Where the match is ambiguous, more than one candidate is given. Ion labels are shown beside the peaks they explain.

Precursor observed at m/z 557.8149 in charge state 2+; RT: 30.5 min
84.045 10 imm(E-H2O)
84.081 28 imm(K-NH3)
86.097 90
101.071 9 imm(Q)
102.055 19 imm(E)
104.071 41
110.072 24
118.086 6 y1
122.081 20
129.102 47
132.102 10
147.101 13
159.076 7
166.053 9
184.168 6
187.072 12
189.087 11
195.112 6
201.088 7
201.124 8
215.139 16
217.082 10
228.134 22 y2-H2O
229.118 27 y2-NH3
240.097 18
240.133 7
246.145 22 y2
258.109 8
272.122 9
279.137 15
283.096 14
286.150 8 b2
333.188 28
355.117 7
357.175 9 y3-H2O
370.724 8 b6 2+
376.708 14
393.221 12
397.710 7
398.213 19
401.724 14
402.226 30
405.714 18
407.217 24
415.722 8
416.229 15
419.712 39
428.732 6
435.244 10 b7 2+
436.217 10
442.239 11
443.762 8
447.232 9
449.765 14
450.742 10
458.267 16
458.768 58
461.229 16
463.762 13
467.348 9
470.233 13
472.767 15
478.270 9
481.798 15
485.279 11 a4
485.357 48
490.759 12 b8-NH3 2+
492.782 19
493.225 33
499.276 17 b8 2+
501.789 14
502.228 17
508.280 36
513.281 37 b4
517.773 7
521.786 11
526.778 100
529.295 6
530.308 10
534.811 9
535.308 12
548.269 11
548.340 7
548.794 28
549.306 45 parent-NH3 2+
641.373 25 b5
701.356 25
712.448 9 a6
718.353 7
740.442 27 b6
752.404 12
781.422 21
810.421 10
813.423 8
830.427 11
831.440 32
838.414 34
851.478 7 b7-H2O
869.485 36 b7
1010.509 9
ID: REQVKVEQV, 99%
Mods: none
Calculated monoisotopic mass: 1113.6142 Da
Precursor mass error: +0.9 ppm
Share of listed intensity explained: 22%
Bond coverage: 6 of 8
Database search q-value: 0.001
Precursor neutral mass: 1113.615 Da
Residues whose order the peaks leave open: R1-E2, Q3-V4

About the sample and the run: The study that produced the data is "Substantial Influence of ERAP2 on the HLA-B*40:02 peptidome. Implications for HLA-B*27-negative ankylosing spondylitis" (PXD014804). The origin of the sample is Homo sapiens. Experimental condition: strain: HMy2.C1R transfected with HLA-B*40:02; material: B lymphoblastoid cells; extract: HLA class I-bound peptides (W6/32 immunoaffinity, acid elution). The spectra come from peptides that were not subjected to protease digestion. Spectra were acquired by HCD fragmentation; the instrument was Q Exactive.